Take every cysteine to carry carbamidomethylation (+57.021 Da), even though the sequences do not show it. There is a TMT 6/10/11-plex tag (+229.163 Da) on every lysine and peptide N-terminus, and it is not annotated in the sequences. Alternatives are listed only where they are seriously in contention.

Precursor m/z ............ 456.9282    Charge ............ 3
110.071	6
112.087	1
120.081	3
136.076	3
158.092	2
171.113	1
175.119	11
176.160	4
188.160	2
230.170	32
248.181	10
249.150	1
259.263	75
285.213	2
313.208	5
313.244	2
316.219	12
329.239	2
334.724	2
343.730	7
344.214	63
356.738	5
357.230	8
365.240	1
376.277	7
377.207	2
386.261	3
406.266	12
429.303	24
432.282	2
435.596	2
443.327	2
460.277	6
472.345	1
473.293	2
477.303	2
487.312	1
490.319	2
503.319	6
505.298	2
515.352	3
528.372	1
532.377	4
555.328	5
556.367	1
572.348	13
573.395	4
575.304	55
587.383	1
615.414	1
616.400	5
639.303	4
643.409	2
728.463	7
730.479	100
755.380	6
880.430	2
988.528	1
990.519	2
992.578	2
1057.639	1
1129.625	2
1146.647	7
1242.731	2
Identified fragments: R-NH3 immonium (112.087); F immonium (120.081); y1-NH3 (158.092); y1 (175.119); cleaved tag (230.170); y4-H2O²⁺ (356.738); y4-NH3²⁺ (357.230); b1 (377.207); prec-CH4SO³⁺ (435.596); b2-CH4SO (460.277); y2-NH3 (515.352); y2 (532.377); internal-PTK (556.367); b3-CH4SO (575.304); y3-H2O (615.414); y3-NH3 (616.400); b3 (639.303); y4 (730.479); y6 (992.578)
Likeliest peptide: M[Oxidation]FDPTKR
Confidence: 0.90
Close rivals: none close
PTMs: oxidation on M1
Calculated monoisotopic mass: 1367.7637 Da
Precursor error: -0.7 ppm
Intensity explained: 43%
Bonds covered: 4 of 6
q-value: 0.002
From protein: Protein translocase subunit SecA (secA, P28366)
Species: Bacillus subtilis
Residues the ladder does not order: F2-D3, P4-T5

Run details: Sample organism: Bacillus subtilis PY79. Sample details: strain: PY79; material: mature spores; extract: high pH reversed-phase peptide fraction; fraction: 5. Enzyme: trypsin. Instrument = Orbitrap Fusion.